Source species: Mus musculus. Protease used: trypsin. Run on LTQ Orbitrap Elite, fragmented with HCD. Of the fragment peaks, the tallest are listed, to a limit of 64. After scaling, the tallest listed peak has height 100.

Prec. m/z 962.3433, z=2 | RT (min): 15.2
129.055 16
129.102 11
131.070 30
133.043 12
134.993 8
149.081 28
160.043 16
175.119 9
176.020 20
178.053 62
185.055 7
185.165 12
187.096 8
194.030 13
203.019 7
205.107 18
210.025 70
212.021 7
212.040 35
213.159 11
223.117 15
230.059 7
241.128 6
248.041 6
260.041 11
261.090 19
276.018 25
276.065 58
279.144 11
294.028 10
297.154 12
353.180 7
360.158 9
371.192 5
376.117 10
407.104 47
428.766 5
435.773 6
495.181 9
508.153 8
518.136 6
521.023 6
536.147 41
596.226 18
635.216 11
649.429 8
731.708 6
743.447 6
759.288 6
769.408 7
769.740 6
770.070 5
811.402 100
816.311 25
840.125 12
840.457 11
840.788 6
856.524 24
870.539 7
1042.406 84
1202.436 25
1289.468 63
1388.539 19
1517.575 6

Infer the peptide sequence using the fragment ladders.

With a charge of 2+, the precursor at m/z 962.3433 amounts to 1922.672 Da as a neutral molecule.

y ions read from the C-terminal end; the starting point is water plus a proton (19.018):
y1 175.119: +156.101 = R
y3 495.181: +320.062 = maybe C(+57.02) + C(+57.02)
y4 596.226: +101.045 = T
y5 759.288: +163.062 = Y
y6 816.311: +57.023 = G
y8 1042.406: +226.095 = perhaps E + P (order unknown)
y9 1202.436: +160.030 = C(+57.02)
y10 1289.468: +87.032 = S
y11 1388.539: +99.071 = V
y12 1517.575: +129.036 = E
The gap from the last y ion to the whole peptide (MH+) is 406.10, which corresponds to an unassigned stretch

b series, reading in from the N-terminus, initial value a proton (1.007):
b2 276.065: +275.058 = perhaps C(+57.02) + D (order unknown)
b3 407.104: +131.039 = M
b4 536.147: +129.043 = E
b5 635.216: +99.069 = V

That gives (275.058 Da)MEVSC[Carbamidomethyl](226.095 Da)GYT(320.062 Da)R; these steps do not settle the rest.

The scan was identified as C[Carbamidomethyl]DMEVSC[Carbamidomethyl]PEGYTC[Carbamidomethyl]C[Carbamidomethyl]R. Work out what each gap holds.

275.058 = C[Carbamidomethyl]D (calculated 275.058)
226.095 = PE (calculated 226.095)
320.062 = C[Carbamidomethyl]C[Carbamidomethyl] (calculated 320.061)
Peptide mass: 1922.673 Da (calculated).

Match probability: 0.99
Fragment matches: a1 = 133.043 | y1 = 175.119 | b2 = 276.065 | internal MEV = 360.158 | internal DME = 376.117 | b3 = 407.104 | y3 = 495.181 | a4 = 508.153 | b4-H2O = 518.136 | b4 = 536.147 | y4 = 596.226 | b5 = 635.216 | y5 = 759.288 | y6 = 816.311 | y8 = 1042.406 | y9 = 1202.436 | y10 = 1289.468 | y11 = 1388.539 | y12 = 1517.575